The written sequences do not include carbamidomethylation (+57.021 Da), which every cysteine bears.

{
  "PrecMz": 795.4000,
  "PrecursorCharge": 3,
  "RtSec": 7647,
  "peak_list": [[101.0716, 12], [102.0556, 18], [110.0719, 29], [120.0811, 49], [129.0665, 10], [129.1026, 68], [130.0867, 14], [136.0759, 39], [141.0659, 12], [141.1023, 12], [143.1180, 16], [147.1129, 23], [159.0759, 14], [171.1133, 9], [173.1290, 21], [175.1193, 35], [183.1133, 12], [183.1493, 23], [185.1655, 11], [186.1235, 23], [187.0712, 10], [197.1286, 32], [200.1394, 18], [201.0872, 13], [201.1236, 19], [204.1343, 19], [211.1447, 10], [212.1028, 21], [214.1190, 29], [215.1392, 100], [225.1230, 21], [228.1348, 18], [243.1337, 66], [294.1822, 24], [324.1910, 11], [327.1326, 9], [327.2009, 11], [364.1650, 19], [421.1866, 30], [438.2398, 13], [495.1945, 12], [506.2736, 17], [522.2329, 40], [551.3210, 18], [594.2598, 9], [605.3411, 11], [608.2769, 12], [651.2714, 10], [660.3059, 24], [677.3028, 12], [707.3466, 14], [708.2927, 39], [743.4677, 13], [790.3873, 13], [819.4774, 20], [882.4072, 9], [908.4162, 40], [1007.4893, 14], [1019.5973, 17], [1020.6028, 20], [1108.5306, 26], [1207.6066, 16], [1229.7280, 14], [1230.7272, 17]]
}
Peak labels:
215.1392 → a2
129.1026 → y1-H2O
243.1337 → b2
522.2329 → y5
908.4162 → y9
708.2927 → y7
421.1866 → y4
214.1190 → int VN
110.0719 → immonium H
1108.5306 → y11
147.1129 → y1
186.1235 → y2-H2O
225.1230 → b2-H2O
173.1290 → int VT-CO
204.1343 → y2
201.1236 → int VT
364.1650 → y3
200.1394 → int NL-CO
551.3210 → b5-H2O
102.0556 → a1
228.1348 → int NL
1207.6066 → y12
159.0759 → int TG
1007.4893 → y10
130.0867 → y1-NH3
438.2398 → b4-H2O
141.0659 → int TG-H2O
183.1133 → int VT-H2O
101.0716 → immonium Q
324.1910 → b3-H2O
327.2009 → int LVN
187.0712 → int GE
651.2714 → y6
ID: ELVNLIDN(+0.98)HQVTVISGETGCGK, 40%; alternatively ELVNLIDNHQVTVISGETGCGK with an M+1 precursor, 35%; alternatively ELVNLIDNHQ(+0.98)VTVISGETGCGK, 20%
Protein match: ATP-dependent DNA/RNA helicase DHX36 (DHX36, Q9H2U1) | Species: Homo sapiens

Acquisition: The sample material stems from Homo sapiens. Sample conditions: material: peripheral blood mononuclear cells; treatment: inflammatory stimulation plus dexamethasone; extract: nuclear proteins; method: Q Exactive LC-MS/MS. The protein sample was treated with trypsin for digestion. Tandem mass spectra were obtained by HCD.